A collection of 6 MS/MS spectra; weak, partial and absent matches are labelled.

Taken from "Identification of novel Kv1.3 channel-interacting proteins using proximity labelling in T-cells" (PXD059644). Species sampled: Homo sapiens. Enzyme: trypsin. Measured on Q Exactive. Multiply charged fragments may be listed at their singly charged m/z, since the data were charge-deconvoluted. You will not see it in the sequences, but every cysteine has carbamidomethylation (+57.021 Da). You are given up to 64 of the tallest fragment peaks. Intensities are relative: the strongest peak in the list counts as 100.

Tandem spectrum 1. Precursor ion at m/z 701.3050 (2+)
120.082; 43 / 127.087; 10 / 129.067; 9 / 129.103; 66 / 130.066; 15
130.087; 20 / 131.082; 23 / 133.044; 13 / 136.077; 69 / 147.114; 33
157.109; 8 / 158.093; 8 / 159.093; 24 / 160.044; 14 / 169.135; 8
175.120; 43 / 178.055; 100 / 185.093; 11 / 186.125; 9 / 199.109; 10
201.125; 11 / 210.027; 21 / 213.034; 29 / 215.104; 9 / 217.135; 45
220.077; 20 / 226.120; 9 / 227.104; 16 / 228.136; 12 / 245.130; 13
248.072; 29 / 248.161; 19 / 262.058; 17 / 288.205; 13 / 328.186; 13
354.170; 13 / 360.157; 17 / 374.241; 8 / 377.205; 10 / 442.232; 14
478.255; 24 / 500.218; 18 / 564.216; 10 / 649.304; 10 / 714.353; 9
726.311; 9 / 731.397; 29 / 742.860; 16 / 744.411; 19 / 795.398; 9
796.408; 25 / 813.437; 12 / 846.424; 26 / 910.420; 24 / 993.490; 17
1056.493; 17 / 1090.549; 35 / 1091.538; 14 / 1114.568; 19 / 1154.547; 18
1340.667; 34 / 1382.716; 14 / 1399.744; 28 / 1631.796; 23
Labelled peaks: imm(F) at 120.082; y1-H2O at 129.103; y1-NH3 at 130.087; imm(C(cam)) at 133.044; y1 at 147.114; a2 at 220.077; b2 at 248.072; y2 at 248.161; y3 at 377.205; y4 at 478.255; y7-CH4SO at 731.397; y7 at 795.398; y8-CH4SO at 846.424; y8 at 910.420; y9-CH4SO at 993.490; y10-CH4SO at 1090.549; y10 at 1154.547
Assignment: SCPFDGM(+15.99)ITETK - confident, 99%
Mods: oxidation on M7
Taxon: Homo sapiens
Neutral mass: 1400.595 Da
Specificity: one end was not made by the enzyme
Residues whose order the peaks leave open: S1-C2, P3-F4, G6-I8

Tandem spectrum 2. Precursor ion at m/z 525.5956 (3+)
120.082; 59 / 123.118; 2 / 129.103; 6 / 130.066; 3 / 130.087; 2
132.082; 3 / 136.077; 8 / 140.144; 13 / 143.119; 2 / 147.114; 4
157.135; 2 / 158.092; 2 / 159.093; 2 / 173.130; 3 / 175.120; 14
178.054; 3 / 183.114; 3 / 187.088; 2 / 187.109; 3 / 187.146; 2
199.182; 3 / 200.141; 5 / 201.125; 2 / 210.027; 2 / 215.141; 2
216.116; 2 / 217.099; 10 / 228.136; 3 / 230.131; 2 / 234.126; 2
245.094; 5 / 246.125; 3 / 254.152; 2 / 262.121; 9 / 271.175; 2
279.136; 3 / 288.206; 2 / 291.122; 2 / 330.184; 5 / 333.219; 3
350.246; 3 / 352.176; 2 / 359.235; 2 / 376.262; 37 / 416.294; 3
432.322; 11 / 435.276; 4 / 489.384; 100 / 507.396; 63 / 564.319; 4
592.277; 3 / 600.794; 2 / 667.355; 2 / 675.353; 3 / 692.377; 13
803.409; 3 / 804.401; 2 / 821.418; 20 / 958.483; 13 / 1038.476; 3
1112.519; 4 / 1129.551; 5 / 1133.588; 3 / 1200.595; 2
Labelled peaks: no assignments
Assignment: no peptide assigned
Neutral mass: 1573.765 Da

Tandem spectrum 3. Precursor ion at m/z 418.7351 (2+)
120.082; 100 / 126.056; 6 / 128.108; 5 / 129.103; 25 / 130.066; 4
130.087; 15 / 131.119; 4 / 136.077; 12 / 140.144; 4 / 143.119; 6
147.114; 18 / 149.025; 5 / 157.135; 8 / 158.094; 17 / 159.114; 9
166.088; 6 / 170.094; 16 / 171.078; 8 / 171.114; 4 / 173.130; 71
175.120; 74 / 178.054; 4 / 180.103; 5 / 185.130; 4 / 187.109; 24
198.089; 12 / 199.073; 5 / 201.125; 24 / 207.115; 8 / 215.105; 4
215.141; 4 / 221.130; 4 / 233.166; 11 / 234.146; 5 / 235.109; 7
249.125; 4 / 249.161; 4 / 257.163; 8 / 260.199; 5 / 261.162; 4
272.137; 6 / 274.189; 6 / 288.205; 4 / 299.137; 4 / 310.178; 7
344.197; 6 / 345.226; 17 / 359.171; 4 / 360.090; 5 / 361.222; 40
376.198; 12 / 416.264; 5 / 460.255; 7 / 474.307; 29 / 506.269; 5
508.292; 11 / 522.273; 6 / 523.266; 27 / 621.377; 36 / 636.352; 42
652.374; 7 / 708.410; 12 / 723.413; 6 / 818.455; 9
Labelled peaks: imm(F) at 120.082; y1-NH3 at 158.094; y1 at 175.120; b2-H2O at 198.089; b2-NH3 at 199.073; y2-NH3 at 257.163; y2 at 274.189; y3-NH3 at 344.197; y3 at 361.222; y4 at 474.307; y5 at 621.377; y6 at 708.410
Assignment: QSFLSVR - confident, 98%
Mods: none
Taxon: Homo sapiens
Neutral mass: 835.456 Da
Residues whose order the peaks leave open: none

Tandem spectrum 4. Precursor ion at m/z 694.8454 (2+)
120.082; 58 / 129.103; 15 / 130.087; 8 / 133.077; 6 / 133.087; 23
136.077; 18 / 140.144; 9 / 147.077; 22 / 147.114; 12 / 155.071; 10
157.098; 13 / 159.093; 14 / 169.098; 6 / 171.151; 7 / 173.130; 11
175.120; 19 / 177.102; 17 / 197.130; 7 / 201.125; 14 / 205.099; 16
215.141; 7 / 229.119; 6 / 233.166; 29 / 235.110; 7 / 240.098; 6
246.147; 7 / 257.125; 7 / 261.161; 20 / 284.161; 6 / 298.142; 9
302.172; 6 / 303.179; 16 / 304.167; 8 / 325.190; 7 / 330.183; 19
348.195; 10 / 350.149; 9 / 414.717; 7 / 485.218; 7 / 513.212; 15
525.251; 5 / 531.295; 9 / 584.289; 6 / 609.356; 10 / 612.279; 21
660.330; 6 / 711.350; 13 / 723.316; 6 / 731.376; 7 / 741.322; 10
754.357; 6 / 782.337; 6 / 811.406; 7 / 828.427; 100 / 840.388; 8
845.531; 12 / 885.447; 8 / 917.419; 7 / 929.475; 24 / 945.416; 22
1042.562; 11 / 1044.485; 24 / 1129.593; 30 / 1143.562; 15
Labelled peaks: imm(F) at 120.082; imm(Y) at 136.077; y2 at 147.077; a2 at 177.102; b2 at 205.099; y3 at 246.147; b3 at 304.167; int(PDH) at 350.149; int(PDHY) at 513.212; int(PDHYV) at 612.279; int(PDHYVV) at 711.350; a8 at 917.419; b8 at 945.416; b9 at 1044.485; b10 at 1143.562
Assignment: GFVEPDHYVVVGA - confident, 99%
Mods: none
Taxon: Homo sapiens
Neutral mass: 1387.676 Da
Specificity: one end was not made by the enzyme
Residues whose order the peaks leave open: G1-F2, E4-Y8, G12-A13

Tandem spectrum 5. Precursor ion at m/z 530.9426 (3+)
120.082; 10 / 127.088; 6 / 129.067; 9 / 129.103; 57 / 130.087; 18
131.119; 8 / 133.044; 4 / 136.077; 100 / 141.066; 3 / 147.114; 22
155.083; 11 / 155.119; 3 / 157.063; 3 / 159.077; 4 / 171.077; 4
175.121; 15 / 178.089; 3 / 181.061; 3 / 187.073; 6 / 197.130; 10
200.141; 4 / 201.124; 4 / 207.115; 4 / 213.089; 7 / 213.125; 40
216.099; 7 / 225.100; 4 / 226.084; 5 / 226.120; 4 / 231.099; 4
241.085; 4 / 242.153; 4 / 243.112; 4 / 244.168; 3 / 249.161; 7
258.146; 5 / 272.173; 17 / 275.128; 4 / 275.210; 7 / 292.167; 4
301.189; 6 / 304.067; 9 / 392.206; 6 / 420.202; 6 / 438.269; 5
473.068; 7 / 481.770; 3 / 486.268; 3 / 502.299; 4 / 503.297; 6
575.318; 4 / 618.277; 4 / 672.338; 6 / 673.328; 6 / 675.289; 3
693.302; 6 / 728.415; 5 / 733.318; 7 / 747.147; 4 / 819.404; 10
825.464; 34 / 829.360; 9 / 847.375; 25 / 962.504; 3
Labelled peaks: imm(Y) at 136.077; y1 at 175.121; int(ASV) at 258.146; y9++ at 481.770; y5-NH3 at 486.268; y5 at 503.297; b12++ at 673.328; y7 at 728.415; y8 at 825.464; y9 at 962.504
Assignment: YSQIHHPPQASVAR - leaning, 65% or something else - doubtful, 35%
Neutral mass: 1589.806 Da

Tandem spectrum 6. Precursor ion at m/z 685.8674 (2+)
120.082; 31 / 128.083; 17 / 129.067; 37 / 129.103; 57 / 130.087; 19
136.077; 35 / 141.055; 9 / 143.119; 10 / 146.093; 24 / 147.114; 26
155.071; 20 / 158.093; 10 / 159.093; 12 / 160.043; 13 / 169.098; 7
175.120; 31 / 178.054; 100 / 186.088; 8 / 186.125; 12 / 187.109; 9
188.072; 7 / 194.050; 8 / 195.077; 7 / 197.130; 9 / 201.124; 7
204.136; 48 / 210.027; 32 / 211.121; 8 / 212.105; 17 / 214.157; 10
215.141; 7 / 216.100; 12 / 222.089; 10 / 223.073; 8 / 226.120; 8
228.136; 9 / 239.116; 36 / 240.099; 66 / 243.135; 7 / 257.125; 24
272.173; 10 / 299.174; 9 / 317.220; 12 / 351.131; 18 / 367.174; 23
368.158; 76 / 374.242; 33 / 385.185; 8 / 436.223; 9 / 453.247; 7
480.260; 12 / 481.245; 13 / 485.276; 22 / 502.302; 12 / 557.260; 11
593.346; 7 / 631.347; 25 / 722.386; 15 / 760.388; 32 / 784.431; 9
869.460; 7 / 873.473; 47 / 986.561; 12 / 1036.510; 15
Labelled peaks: y1-H2O at 129.103; y1-NH3 at 130.087; y1 at 147.114; int(QG-CO) at 158.093; int(QG) at 186.088; y2-H2O at 186.125; y2-NH3 at 187.109; y2 at 204.136; int(LE-CO) at 215.141; int(GLG) at 228.136; b2-H2O at 239.116; b2-NH3 at 240.099; int(LE) at 243.135; b2 at 257.125; int(QGL) at 299.174; y3 at 317.220; b3-H2O at 367.174; b3-NH3 at 368.158; y4 at 374.242; b3 at 385.185; b4-H2O at 480.260; b4-NH3 at 481.245; y5-NH3 at 485.276; y5 at 502.302; b5-H2O at 593.346; y6 at 631.347; b6-H2O at 722.386; y7 at 760.388; y8 at 873.473; y9 at 986.561; b9-H2O at 1036.510
Assignment: QQQILEEQGLGK - confident, 99%
Mods: none
Taxon: Homo sapiens
Neutral mass: 1369.720 Da
Residues whose order the peaks leave open: none